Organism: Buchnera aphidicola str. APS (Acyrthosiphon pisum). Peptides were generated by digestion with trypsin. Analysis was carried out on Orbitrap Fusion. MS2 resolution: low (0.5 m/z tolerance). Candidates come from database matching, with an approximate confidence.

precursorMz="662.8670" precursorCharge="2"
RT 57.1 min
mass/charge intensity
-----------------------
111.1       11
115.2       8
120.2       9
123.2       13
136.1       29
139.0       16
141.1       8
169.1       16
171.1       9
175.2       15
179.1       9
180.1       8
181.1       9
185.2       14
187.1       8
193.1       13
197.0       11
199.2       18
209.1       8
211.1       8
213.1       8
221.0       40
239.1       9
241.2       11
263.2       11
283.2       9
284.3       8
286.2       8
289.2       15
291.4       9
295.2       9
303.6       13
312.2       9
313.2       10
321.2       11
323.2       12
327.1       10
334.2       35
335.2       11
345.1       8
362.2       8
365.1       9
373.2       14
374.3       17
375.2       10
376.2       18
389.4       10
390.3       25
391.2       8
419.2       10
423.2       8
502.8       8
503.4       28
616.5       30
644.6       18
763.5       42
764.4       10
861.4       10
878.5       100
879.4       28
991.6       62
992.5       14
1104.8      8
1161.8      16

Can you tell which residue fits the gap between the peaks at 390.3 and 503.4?
The interval measures 113.1 and matches leucine or isoleucine (L/I), residue mass 113.1.

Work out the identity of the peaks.
  120.2 Imm-F
  175.2 y1
  193.1 a2
  221.0 b2
  286.2 y2-NH3
  334.2 b3
  373.2 y3-NH3
  390.3 y3
  391.2 y3 13C
  503.4 y4
  616.5 y5
  763.5 y6
  764.4 y6 13C
  878.5 y7
  879.4 y7 13C
  991.6 y8
  992.5 y8 13C
  1104.8 y9
  1161.8 y10

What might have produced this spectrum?
YGLIDFILSQR - confident, 99%

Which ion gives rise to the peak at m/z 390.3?
m/z 390.3, ion y3, the last 3 residues (SQR), charge 1+.

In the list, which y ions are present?
y1, y3, y4, y5, y6, y7, y8, y9 and y10.

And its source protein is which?
ATP-dependent Clp protease proteolytic subunit (clpP, P57547), residues 197 to 207.

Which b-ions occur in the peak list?
b2 and b3.